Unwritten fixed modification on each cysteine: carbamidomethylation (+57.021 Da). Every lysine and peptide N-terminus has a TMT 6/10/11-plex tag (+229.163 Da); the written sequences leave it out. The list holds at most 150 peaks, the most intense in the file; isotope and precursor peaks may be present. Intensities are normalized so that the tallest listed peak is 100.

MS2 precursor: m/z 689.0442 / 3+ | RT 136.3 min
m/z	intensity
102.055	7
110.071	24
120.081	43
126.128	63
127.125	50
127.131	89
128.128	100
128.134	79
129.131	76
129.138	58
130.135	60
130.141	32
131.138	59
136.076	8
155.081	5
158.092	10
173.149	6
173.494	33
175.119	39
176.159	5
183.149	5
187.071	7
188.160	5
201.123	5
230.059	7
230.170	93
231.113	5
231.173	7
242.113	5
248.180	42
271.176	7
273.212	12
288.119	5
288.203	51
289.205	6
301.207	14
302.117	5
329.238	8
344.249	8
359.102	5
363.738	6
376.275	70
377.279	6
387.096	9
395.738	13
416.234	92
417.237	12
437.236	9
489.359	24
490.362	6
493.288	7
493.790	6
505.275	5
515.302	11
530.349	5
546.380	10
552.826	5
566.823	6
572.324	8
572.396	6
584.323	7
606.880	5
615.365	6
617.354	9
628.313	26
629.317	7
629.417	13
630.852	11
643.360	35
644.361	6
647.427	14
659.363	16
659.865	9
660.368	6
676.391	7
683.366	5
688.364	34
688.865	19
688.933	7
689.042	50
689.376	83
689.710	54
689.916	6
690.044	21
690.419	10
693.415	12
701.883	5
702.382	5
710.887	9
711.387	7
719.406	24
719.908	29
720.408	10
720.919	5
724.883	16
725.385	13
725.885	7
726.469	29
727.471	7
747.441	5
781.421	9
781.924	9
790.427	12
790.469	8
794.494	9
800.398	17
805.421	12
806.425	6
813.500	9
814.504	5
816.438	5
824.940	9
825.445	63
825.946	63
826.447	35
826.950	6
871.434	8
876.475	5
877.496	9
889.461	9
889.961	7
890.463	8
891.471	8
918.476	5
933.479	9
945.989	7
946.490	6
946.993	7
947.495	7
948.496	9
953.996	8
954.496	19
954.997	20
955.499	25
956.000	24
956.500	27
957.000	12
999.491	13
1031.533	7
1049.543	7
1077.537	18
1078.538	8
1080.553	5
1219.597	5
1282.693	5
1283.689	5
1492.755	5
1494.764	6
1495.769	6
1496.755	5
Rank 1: ADPDKFQGMISELR, secure, 99%
Calculated mass: 2064.1080 Da
Intensity explained: 64%
Bond coverage: 12 of 13
Precursor neutral mass: 2064.111 Da
Residues the ladder does not order: P3-D4
Annotation:
102.06: imm E
120.08: imm F
126.13: reporter ion
127.13: reporter ion
127.13: reporter ion
128.13: reporter ion
128.13: reporter ion
129.13: reporter ion
129.14: reporter ion
130.14: reporter ion
130.14: reporter ion
131.14: reporter ion
158.09: y1-NH3
175.12: y1
230.17: intact tag
231.17: intact tag iso1
271.18: y2-NH3
273.21: a1
288.20: y2
289.21: y2 iso1
301.21: b1
416.23: b2
417.24: b2 iso1
493.29: b5++
493.79: b5++ iso1
566.82: b6++
617.35: y5
628.31: b4
629.32: b4 iso1
630.85: b7++
659.36: b8++
659.87: b8++ iso1
660.37: b8++ iso2
683.37: p-NH3+++
689.04: p+++
689.38: p+++ iso1
689.71: p+++ iso2
690.04: p+++ iso3
710.89: y10-NH3++
711.39: y10-NH3++ iso1
719.41: y10++
719.91: y10++ iso1
720.41: y10++ iso2
724.88: b9++
725.39: b9++ iso1
725.89: b9++ iso2
781.42: b10++
781.92: b10++ iso1
805.42: y7
806.43: y7 iso1
824.94: b11++
825.45: y12++
825.95: y12++ iso1
826.45: y12++ iso2
826.95: y12++ iso3
889.46: b12++
889.96: b12++ iso1
890.46: b12++ iso2
933.48: y8
1080.55: y9
Probable second peptide in the scan: AGPETDAQFQFTGIK (3+, m/z 690.04): y1 376.28, y2 489.36, y3 546.38, b4 584.32, y4 647.43, y5 794.49, b6 800.40, b7 871.43, b8 999.49

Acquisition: Sample source (organism): Sus scrofa domesticus. Experimental condition: strain: Large White; material: myocardial tissue. Proteolysis was carried out with trypsin. How were the spectra acquired? On Orbitrap Fusion, using HCD.